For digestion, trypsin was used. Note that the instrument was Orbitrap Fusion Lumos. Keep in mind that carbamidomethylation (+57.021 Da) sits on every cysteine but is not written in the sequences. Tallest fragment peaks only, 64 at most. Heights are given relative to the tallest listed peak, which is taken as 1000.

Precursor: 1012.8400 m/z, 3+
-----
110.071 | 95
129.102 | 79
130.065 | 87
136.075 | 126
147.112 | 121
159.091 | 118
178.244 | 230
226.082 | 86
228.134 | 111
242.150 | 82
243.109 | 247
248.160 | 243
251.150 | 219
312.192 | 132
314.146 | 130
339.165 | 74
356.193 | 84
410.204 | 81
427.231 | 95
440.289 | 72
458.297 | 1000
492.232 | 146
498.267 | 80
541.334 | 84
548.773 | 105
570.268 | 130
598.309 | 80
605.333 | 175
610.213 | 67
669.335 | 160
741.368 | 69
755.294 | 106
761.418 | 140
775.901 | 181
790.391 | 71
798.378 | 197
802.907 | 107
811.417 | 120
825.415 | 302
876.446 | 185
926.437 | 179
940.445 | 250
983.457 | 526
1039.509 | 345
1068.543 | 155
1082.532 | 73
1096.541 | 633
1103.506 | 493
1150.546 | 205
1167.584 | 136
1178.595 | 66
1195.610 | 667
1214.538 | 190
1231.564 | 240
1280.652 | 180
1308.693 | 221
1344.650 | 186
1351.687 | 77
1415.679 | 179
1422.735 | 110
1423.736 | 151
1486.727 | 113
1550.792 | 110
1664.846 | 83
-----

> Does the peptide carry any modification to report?
Yes, it carries oxidation on M23.

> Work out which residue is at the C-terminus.
Lysine, written K.

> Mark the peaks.
147.112 -> y1, 248.160 -> y2, 458.297 -> y4, 605.333 -> y5, 825.415 -> y7, 940.445 -> y8, 1103.506 -> y9, 1231.564 -> y10, 1344.650 -> y11, 1415.679 -> y12, 1486.727 -> y13, 251.150 -> b2, 570.268 -> b5, 669.335 -> b6, 798.378 -> b7, 926.437 -> b8, 983.457 -> b9, 492.232 -> b9^2, 1096.541 -> b10, 548.773 -> b10^2, 1195.610 -> b11, 598.309 -> b11^2, 1308.693 -> b12, 1422.735 -> b13, 1550.792 -> b14, 775.901 -> b14^2, 811.417 -> b15^2, 129.102 -> y1-H2O, 440.289 -> y4-H2O, 541.334 -> y5-CH4SO, 761.418 -> y7-CH4SO, 876.446 -> y8-CH4SO, 1039.509 -> y9-CH4SO, 1214.538 -> y10-NH3, 1280.652 -> y11-CH4SO, 1351.687 -> y12-CH4SO, 802.907 -> b15-NH3^2, 1068.543 -> a10, 228.134 -> int. LN, 242.150 -> int. LQ, 243.109 -> int. NQ, 312.192 -> int. PLT, 314.146 -> int. NQA, 356.193 -> int. LNQ, 427.231 -> int. LNQA, 110.071 -> imm(H), 136.075 -> imm(Y), 1423.736 -> b13 M+1

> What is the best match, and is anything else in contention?
LHGFDVEQGLVLNQAALQYDGYM[+15.9949]PLTK
Reliability: firm

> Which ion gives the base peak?
It is y4 at m/z 458.297: the last 4 residues (PLTK), charge 1+.

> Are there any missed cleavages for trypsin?
Zero missed sites.